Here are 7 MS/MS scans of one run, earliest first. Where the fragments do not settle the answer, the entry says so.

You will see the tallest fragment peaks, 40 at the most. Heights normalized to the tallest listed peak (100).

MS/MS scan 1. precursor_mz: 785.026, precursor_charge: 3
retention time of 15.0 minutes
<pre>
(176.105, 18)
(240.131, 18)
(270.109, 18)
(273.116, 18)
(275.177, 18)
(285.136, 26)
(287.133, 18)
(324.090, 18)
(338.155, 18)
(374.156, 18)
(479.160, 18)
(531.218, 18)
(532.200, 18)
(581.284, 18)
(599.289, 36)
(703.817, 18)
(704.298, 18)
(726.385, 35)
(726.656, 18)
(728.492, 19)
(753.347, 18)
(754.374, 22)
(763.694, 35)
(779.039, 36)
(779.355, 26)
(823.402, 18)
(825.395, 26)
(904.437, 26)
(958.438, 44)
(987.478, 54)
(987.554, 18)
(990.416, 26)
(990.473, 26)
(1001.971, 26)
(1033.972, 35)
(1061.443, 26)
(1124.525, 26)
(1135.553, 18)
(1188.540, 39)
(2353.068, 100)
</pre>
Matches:
  TGQSSNEDKAFHFNPRM(+15.99)DQK (90%)
Modifications: oxidation on M17
Molecular formula: C98H149N31O35S
Source protein: Uncharacterized protein lgals4 isoform X3 (lgals4, A0A9R0BDJ3)
Order taken from the database: T1-Q3, S5-E7, D8-F11, H12-F13, N14-K20
Peak identities:
<pre>
(176.105, 18) ?
(240.131, 18) ?
(270.109, 18) b3-NH3+
(273.116, 18) ?
(275.177, 18) ?
(285.136, 26) ?
(287.133, 18) b3+
(324.090, 18) ?
(338.155, 18) ?
(374.156, 18) ?
(479.160, 18) ?
(531.218, 18) ?
(532.200, 18) ?
(581.284, 18) ?
(599.289, 36) ?
(703.817, 18) ?
(704.298, 18) b7+
(726.385, 35) ?
(726.656, 18) ?
(728.492, 19) ?
(753.347, 18) ?
(754.374, 22) ?
(763.694, 35) precursor-CH4SO+++
(779.039, 36) ?
(779.355, 26) precursor-NH3+++
(823.402, 18) ?
(825.395, 26) y13++
(904.437, 26) y7+
(958.438, 44) ?
(987.478, 54) ?
(987.554, 18) ?
(990.416, 26) ?
(990.473, 26) y16++
(1001.971, 26) y17-CH4SO++
(1033.972, 35) y17++
(1061.443, 26) ?
(1124.525, 26) ?
(1135.553, 18) ?
(1188.540, 39) y9+
(2353.068, 100) precursor+
</pre>

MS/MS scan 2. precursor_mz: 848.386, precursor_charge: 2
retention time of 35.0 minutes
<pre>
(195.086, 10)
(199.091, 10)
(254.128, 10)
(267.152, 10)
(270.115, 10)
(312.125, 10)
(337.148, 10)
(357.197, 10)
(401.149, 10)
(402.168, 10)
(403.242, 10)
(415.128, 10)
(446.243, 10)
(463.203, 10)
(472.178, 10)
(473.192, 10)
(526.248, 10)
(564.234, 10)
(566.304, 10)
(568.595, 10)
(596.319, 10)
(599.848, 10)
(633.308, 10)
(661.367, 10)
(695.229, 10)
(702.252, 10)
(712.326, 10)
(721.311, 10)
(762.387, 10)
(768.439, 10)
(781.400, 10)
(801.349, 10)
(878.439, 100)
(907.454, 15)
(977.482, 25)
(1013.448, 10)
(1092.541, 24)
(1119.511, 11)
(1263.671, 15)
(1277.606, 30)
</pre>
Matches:
  MDATANDVPSQYEVR (90%)
Modifications: none
Molecular formula: C70H110N20O27S
Order taken from the database: M1-T4, A5-N6, D7-V8, P9-Q11, Y12-R15
Peak identities:
<pre>
(195.086, 10) ?
(199.091, 10) ?
(254.128, 10) ?
(267.152, 10) ?
(270.115, 10) ?
(312.125, 10) ?
(337.148, 10) ?
(357.197, 10) ?
(401.149, 10) b4-H2O+
(402.168, 10) ?
(403.242, 10) ?
(415.128, 10) ?
(446.243, 10) ?
(463.203, 10) ?
(472.178, 10) b5-H2O+
(473.192, 10) ?
(526.248, 10) ?
(564.234, 10) ?
(566.304, 10) y4+
(568.595, 10) ?
(596.319, 10) ?
(599.848, 10) ?
(633.308, 10) ?
(661.367, 10) ?
(695.229, 10) ?
(702.252, 10) b7-NH3+
(712.326, 10) ?
(721.311, 10) ?
(762.387, 10) ?
(768.439, 10) ?
(781.400, 10) ?
(801.349, 10) ?
(878.439, 100) y7+
(907.454, 15) ?
(977.482, 25) ?
(1013.448, 10) ?
(1092.541, 24) y9+
(1119.511, 11) ?
(1263.671, 15) ?
(1277.606, 30) y11+
</pre>

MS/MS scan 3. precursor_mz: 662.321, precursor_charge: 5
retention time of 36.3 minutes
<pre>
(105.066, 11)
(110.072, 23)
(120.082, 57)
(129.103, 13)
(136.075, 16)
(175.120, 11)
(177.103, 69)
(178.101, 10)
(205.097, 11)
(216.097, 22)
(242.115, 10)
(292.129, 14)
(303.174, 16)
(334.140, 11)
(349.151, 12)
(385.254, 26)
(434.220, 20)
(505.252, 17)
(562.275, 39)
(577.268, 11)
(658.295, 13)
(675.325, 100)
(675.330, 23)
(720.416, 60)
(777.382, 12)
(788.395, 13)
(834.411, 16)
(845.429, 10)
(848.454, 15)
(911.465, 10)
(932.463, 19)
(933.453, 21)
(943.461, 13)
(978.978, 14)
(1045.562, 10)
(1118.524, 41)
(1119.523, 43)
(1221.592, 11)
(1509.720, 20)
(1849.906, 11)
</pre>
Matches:
  GFSGLDGAKGDTGPAGPKGEPGVHGESGIP(+15.99)GAMGAR (70%)
  GFSGLDGAKGDTGPAGPKGEPGVHGESGIPGAM(+15.99)GAR (20%)
Peak identities (top candidate):
<pre>
(105.066, 11) ?
(110.072, 23) imm. H
(120.082, 57) imm. F
(129.103, 13) ?
(136.075, 16) ?
(175.120, 11) y1+
(177.103, 69) a2+
(178.101, 10) ?
(205.097, 11) b2+
(216.097, 22) ?
(242.115, 10) int P(+15.99)GA
(292.129, 14) b3+
(303.174, 16) y3+
(334.140, 11) ?
(349.151, 12) b4+
(385.254, 26) ?
(434.220, 20) y4+
(505.252, 17) y5+
(562.275, 39) y6+
(577.268, 11) b6+
(658.295, 13) y7-NH3+
(675.325, 100) y7+
(675.330, 23) ?
(720.416, 60) ?
(777.382, 12) ?
(788.395, 13) ?
(834.411, 16) ?
(845.429, 10) y9+
(848.454, 15) ?
(911.465, 10) ?
(932.463, 19) y10+
(933.453, 21) ?
(943.461, 13) ?
(978.978, 14) ?
(1045.562, 10) ?
(1118.524, 41) y12+
(1119.523, 43) y12+ isotope
(1221.592, 11) ?
(1509.720, 20) ?
(1849.906, 11) ?
</pre>

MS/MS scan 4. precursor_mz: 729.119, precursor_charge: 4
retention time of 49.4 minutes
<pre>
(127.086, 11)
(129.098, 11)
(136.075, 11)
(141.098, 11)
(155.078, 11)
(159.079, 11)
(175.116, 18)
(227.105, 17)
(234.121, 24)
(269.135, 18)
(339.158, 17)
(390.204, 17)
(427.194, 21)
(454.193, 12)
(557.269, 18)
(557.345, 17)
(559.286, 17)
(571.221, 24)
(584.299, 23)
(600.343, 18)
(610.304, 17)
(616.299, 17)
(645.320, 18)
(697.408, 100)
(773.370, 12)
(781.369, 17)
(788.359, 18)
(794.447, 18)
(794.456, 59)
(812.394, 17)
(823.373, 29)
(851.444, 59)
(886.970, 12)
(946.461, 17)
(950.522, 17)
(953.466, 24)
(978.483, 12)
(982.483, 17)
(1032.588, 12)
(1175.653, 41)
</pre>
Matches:
  GMTGPIGSAGPSGAPGEKGEPGAVGPPGLTGPR (90%)
Modifications: none
Molecular formula: C124H201N37O42S
Order taken from the database: G1-I6, G7-A14, G16-E20, P21-G25, G28-P32
Peak identities:
<pre>
(127.086, 11) ?
(129.098, 11) ?
(136.075, 11) ?
(141.098, 11) ?
(155.078, 11) ?
(159.079, 11) ?
(175.116, 18) y1+
(227.105, 17) ?
(234.121, 24) ?
(269.135, 18) ?
(339.158, 17) ?
(390.204, 17) ?
(427.194, 21) ?
(454.193, 12) ?
(557.269, 18) b6+
(557.345, 17) ?
(559.286, 17) y18+++
(571.221, 24) ?
(584.299, 23) ?
(600.343, 18) y6+
(610.304, 17) ?
(616.299, 17) ?
(645.320, 18) ?
(697.408, 100) y7+
(773.370, 12) ?
(781.369, 17) ?
(788.359, 18) ?
(794.447, 18) ?
(794.456, 59) y8+
(812.394, 17) ?
(823.373, 29) ?
(851.444, 59) ?
(886.970, 12) y19++
(946.461, 17) ?
(950.522, 17) ?
(953.466, 24) ?
(978.483, 12) ?
(982.483, 17) ?
(1032.588, 12) ?
(1175.653, 41) y13+
</pre>

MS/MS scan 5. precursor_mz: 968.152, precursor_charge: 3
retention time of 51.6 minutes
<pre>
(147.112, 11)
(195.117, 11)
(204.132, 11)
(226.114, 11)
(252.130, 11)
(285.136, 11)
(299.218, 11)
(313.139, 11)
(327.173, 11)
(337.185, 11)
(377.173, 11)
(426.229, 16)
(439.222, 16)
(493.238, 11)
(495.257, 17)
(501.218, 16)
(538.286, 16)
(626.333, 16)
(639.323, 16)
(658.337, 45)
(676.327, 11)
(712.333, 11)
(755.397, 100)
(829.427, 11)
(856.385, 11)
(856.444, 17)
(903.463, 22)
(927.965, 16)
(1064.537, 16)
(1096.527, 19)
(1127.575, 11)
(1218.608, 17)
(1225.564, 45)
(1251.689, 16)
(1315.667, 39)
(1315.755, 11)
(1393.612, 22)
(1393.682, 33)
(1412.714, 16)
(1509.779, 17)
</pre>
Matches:
  TGPVASASGGAPSGGAPAPPPPGPPPPPM(+15.99)DLGK (90%)
Modifications: oxidation on M29
Molecular formula: C128H200N34O41S
Source protein: Adenylyl cyclase-associated protein (cap1, A0A8C2G6A6)
Order taken from the database: T1-A5, S6-G14, G15-A16, P17-A18, P22-G23, P28-L31
Peak identities:
<pre>
(147.112, 11) y1+
(195.117, 11) ?
(204.132, 11) y2+
(226.114, 11) ?
(252.130, 11) int PPG
(285.136, 11) ?
(299.218, 11) ?
(313.139, 11) ?
(327.173, 11) ?
(337.185, 11) b4-H2O+
(377.173, 11) ?
(426.229, 16) b5+
(439.222, 16) ?
(493.238, 11) ?
(495.257, 17) b6-H2O+
(501.218, 16) ?
(538.286, 16) ?
(626.333, 16) y13-CH4SO++
(639.323, 16) ?
(658.337, 45) y13++
(676.327, 11) y6+
(712.333, 11) ?
(755.397, 100) y15++
(829.427, 11) ?
(856.385, 11) ?
(856.444, 17) ?
(903.463, 22) y19++
(927.965, 16) ?
(1064.537, 16) y10+
(1096.527, 19) ?
(1127.575, 11) ?
(1218.608, 17) y12+
(1225.564, 45) b16+
(1251.689, 16) ?
(1315.667, 39) y13+
(1315.755, 11) ?
(1393.612, 22) ?
(1393.682, 33) b18+
(1412.714, 16) y14+
(1509.779, 17) y15+
</pre>

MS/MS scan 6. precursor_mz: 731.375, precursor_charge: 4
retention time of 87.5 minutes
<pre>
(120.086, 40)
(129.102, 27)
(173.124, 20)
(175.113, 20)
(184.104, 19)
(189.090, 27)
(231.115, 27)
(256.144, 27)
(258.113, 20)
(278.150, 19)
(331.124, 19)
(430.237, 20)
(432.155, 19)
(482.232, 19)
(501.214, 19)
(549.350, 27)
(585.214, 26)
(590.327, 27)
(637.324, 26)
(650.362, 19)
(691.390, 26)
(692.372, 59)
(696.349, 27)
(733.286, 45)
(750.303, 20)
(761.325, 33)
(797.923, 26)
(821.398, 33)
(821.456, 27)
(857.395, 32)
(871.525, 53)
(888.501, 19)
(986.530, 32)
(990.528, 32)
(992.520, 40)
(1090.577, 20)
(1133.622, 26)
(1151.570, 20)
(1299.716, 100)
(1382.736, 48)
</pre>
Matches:
  DTNGSQFFITTVQTPWLDGKHVVFGK (60%)
Peak identities:
<pre>
(120.086, 40) ?
(129.102, 27) y1-H2O+
(173.124, 20) ?
(175.113, 20) ?
(184.104, 19) ?
(189.090, 27) a2+
(231.115, 27) ?
(256.144, 27) ?
(258.113, 20) ?
(278.150, 19) ?
(331.124, 19) b3+
(430.237, 20) ?
(432.155, 19) ?
(482.232, 19) ?
(501.214, 19) ?
(549.350, 27) y5+
(585.214, 26) ?
(590.327, 27) ?
(637.324, 26) ?
(650.362, 19) ?
(691.390, 26) ?
(692.372, 59) ?
(696.349, 27) ?
(733.286, 45) b7-NH3+
(750.303, 20) b7+
(761.325, 33) ?
(797.923, 26) y14-NH3++
(821.398, 33) ?
(821.456, 27) ?
(857.395, 32) ?
(871.525, 53) y8+
(888.501, 19) ?
(986.530, 32) y9+
(990.528, 32) ?
(992.520, 40) ?
(1090.577, 20) ?
(1133.622, 26) ?
(1151.570, 20) ?
(1299.716, 100) ?
(1382.736, 48) y12+
</pre>

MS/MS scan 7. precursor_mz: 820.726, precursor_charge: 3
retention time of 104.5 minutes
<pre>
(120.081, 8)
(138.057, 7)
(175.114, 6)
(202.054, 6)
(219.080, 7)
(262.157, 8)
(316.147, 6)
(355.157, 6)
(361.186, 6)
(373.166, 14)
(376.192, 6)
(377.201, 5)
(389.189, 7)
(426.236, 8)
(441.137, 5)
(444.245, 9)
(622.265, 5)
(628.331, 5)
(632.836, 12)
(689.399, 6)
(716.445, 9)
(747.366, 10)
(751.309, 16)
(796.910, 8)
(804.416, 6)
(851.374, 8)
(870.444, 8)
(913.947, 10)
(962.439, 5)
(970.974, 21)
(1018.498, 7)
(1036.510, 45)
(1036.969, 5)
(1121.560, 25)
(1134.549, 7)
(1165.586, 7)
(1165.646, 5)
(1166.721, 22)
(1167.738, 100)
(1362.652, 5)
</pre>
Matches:
  AM(+15.99)GIMNSFVNDIFERIAGESSR (90%)
Modifications: oxidation on M2
Molecular formula: C104H166N30O35S2
Order taken from the database: A1-M2, G3-I4, N10-D11, I12-R22
Peak identities:
<pre>
(120.081, 8) imm. F
(138.057, 7) ?
(175.114, 6) ?
(202.054, 6) ?
(219.080, 7) b2+
(262.157, 8) ?
(316.147, 6) ?
(355.157, 6) ?
(361.186, 6) int FVN
(373.166, 14) ?
(376.192, 6) ?
(377.201, 5) ?
(389.189, 7) b4+
(426.236, 8) ?
(441.137, 5) ?
(444.245, 9) ?
(622.265, 5) ?
(628.331, 5) ?
(632.836, 12) y11++
(689.399, 6) ?
(716.445, 9) ?
(747.366, 10) y13++
(751.309, 16) ?
(796.910, 8) y14++
(804.416, 6) ?
(851.374, 8) ?
(870.444, 8) y15++
(913.947, 10) y16++
(962.439, 5) ?
(970.974, 21) y17++
(1018.498, 7) ?
(1036.510, 45) y18++
(1036.969, 5) ?
(1121.560, 25) y20++
(1134.549, 7) y10-NH3+
(1165.586, 7) ?
(1165.646, 5) ?
(1166.721, 22) ?
(1167.738, 100) ?
(1362.652, 5) y12-NH3+
</pre>

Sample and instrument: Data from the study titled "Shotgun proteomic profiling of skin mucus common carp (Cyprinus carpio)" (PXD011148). This sample is of Cyprinus carpio origin. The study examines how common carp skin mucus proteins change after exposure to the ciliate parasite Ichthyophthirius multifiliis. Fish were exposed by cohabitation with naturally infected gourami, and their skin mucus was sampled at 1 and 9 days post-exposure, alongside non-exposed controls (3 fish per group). Peptides were generated by digestion with trypsin. Instrument for these spectra: TripleTOF 5600.